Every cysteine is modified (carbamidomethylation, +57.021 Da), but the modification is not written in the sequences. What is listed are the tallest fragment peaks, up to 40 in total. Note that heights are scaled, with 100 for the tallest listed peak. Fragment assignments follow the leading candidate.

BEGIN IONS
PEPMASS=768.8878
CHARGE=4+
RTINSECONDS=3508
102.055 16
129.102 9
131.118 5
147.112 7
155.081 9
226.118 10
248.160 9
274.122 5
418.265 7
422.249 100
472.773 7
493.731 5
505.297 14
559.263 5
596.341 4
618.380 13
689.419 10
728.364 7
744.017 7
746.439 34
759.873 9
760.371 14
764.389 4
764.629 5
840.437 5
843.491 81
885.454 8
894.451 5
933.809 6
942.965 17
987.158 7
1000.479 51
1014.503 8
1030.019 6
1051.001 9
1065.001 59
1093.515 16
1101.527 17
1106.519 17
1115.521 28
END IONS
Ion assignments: imm(E) = 102.055; y1-H2O = 129.102; y1 = 147.112; internal PG = 155.081; internal PGA = 226.118; y2 = 248.160; b2 = 274.122; y4 = 418.265; y9²⁺ = 422.249; y10²⁺ = 472.773; y5 = 505.297; b4 = 559.263; y6 = 618.380; y7 = 689.419; b19³⁺ = 744.017; y8 = 746.439; prec-H2O⁴⁺ = 764.389; prec-NH3⁴⁺ = 764.629; b7 = 840.437; y9 = 843.491; b15²⁺ = 885.454; y26³⁺ = 933.809; b16²⁺ = 942.965; y27³⁺ = 987.158; b17²⁺ = 1000.479; b9 = 1014.503; y19²⁺ = 1030.019; b18²⁺ = 1065.001; b19-H2O²⁺ = 1106.519; b19²⁺ = 1115.521
Best hit: LCERPLASSPPRLYEDDETPGALSGLTK
Conf.: 99%
Close rivals: none close
Precursor mass error: -0.4 ppm
Bond coverage: 17 of 27
Protein: A-kinase anchor protein 3 (AKAP3, O75969)
Residues: 628-655
Taxon: Homo sapiens
Neutral mass: 3071.522 Da
Order taken from the database: E3-R4, P5-A7, P10-E15, G25-L26

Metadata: The sample was obtained from Homo sapiens. Sample conditions: material: ejaculated spermatozoa. For digestion, trypsin was used. Ion dissociation was performed by HCD.